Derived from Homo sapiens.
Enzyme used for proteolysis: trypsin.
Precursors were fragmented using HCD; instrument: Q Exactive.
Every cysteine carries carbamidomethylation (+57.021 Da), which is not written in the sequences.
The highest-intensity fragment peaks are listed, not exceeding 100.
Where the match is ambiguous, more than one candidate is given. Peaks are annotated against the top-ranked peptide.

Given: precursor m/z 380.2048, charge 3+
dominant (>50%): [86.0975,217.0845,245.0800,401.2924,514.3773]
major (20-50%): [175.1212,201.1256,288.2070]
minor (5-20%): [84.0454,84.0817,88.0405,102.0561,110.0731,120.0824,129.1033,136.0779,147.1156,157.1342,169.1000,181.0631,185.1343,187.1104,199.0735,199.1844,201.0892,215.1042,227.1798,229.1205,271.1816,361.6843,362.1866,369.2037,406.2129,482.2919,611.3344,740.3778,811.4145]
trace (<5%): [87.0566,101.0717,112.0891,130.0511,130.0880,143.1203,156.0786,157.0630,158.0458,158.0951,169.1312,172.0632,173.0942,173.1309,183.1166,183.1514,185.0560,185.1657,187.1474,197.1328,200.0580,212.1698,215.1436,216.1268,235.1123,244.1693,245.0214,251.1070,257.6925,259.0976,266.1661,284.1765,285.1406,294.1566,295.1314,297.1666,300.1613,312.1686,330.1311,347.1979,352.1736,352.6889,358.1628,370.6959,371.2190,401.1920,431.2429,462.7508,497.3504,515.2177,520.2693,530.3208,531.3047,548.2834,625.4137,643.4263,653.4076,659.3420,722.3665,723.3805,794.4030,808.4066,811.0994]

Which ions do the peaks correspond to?
y1 +R: 175.1212
y3 +GH: 369.2037
y4 +L: 482.2919
y5 +E: 611.3344
y6 +E: 740.3778
y6(2+): 370.6959
y7 +A: 811.4145
y7(2+): 406.2129
y8(2+) +L: 462.7508
y9(2+) +D: 520.2693
b2 +VD: 215.1042
y1-NH3: 158.0951
y3-NH3: 352.1736
y5-H2O(2+): 297.1666
y6-H2O: 722.3665
y6-H2O(2+): 361.6843
a2: 187.1104
internal DLA: 300.1613
internal AEE: 330.1311
Imm-E-H2O: 84.0454
Imm-L/I: 86.0975
Imm-D: 88.0405
Imm-E: 102.0561
Imm-H: 110.0731
Imm-R-NH3: 112.0891

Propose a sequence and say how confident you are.
VDLAEELGHR [0.99]

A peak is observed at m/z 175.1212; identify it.
The ion observed at m/z 175.1212 is y1. It represents the last residue (R), charge 1+.

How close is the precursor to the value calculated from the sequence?
Computed m/z 380.1999, giving +12.9 ppm error.

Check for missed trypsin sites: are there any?
No missed sites.

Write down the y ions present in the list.
y1, y3, y4, y5, y6, y7, y8 and y9.